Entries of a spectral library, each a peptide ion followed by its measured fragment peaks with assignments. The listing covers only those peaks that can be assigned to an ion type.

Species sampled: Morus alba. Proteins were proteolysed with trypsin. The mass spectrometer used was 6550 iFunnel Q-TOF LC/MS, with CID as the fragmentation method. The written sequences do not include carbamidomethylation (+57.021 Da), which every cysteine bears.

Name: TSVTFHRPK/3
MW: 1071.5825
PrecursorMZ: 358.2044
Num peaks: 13
72.080 271 imm V
74.059 282 y1++
110.071 167 imm H
147.110 180 y1
161.090 418 a2
189.086 680 b2
288.154 96 b3
342.697 132 y5++
352.201 822 parent-H2O+++
393.226 310 y6++
442.761 999 y7++
486.272 670 y8++
537.333 144 y4
Reliability: probable

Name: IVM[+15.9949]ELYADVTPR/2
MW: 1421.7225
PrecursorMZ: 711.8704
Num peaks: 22
86.097 381 imm L/I
185.162 481 a2
213.158 386 b2
272.174 267 y2
277.083 315 M[+15.9949]E internal
286.139 89 ADV internal
360.193 345 b3
373.218 193 y3
376.150 104 VM[+15.9949]E internal
472.282 204 y4
489.240 323 b4
574.326 108 a5
587.313 258 y5
602.320 577 b5
605.791 542 y10++
655.331 185 y11++
658.351 434 y6
821.412 999 y7
934.491 207 y8
1063.540 198 y9
1146.581 93 y10-CH4SO
1210.572 219 y10
Reliability: confident

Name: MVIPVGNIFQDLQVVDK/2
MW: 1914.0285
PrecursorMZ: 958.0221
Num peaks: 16
70.063 64 imm P
72.079 140 imm V
86.095 120 imm L/I
104.052 170 imm M
203.120 203 a2
231.115 445 b2
262.139 157 y2
344.199 126 b3
361.207 104 y3
460.273 168 y4
786.425 999 y14++
816.445 81 y7
842.964 155 y15++
1091.568 64 y9
1375.714 59 y12
1571.838 137 y14
Reliability: confident

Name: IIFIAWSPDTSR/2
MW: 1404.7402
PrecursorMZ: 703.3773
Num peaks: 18
70.064 86 imm P
86.095 999 imm L/I
120.079 214 imm F
199.179 608 a2
227.174 563 b2
332.196 97 FIA internal
363.192 154 y3
374.241 533 b3
445.276 146 IFIA internal
487.321 294 b4
518.276 85 FIAW internal
558.359 196 b5
575.275 294 y5
662.310 385 y6
848.385 531 y7
919.423 635 y8
1032.512 191 y9
1179.591 209 y10
Reliability: confident

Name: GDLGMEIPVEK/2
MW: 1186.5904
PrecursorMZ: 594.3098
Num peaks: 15
70.065 182 imm P
86.095 999 imm L/I
87.097 114 imm L/I 13C
129.102 117 y1-H2O
147.112 66 y1
268.126 113 b3-H2O
276.152 77 y2
315.166 88 a4
343.153 73 b4
375.227 143 y3
472.273 271 y4
585.294 87 parent-H2O++
585.363 114 y5
714.390 88 y6
902.468 161 y8
Reliability: probable